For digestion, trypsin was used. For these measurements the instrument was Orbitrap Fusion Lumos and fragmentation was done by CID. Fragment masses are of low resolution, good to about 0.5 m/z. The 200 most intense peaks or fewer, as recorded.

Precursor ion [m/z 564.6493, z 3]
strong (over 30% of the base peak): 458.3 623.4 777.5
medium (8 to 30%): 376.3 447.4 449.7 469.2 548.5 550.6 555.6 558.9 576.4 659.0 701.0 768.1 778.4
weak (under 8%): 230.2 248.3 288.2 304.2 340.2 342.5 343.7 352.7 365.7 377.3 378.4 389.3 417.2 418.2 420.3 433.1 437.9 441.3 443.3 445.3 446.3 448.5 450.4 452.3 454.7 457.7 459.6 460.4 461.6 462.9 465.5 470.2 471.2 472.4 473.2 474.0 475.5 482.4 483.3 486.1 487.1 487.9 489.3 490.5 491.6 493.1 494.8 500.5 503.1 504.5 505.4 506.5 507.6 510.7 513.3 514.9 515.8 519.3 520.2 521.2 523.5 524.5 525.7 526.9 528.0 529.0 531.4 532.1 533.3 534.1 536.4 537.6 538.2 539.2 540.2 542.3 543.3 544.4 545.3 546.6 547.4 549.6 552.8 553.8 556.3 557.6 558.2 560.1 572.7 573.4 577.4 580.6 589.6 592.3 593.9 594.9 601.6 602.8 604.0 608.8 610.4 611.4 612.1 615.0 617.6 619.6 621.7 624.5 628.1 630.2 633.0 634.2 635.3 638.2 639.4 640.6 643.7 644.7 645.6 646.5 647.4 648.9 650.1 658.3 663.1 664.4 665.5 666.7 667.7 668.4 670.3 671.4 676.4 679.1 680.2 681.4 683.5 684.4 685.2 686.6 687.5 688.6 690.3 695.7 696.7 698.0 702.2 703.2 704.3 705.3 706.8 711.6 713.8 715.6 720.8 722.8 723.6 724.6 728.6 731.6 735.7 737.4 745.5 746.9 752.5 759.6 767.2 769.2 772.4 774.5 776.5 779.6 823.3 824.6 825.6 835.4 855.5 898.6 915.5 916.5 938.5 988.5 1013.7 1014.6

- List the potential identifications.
  [TMT6plex]-TDFALPNQEAK[TMT6plex]
Certainty: very high

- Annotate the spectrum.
  376.3: y_1+ | 377.3: y_1+ 13C | 447.4: y_2+ | 448.5: y_2+ 13C | 449.7: y_6-NH3++ or y_6-H2O++ | 458.3: y_6++ | 514.9: y_7++ | 550.6: y_8++ | 576.4: y_3+ | 577.4: y_3+ 13C | 623.4: b_9++ | 659.0: b_10++ | 664.4: b_4+ | 665.5: b_4+ 13C | 777.5: b_5+ | 778.4: b_5+ 13C | 915.5: y_6+ | 916.5: y_6+ 13C

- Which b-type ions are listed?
  b4, b5, b9 and b10.

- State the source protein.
  Volume-regulated anion channel subunit LRRC8D (LRRC8D, Q7L1W4), residues 118 to 128.

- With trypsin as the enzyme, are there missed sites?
  None were missed.

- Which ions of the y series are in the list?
  y1, y2, y3, y6, y7 and y8.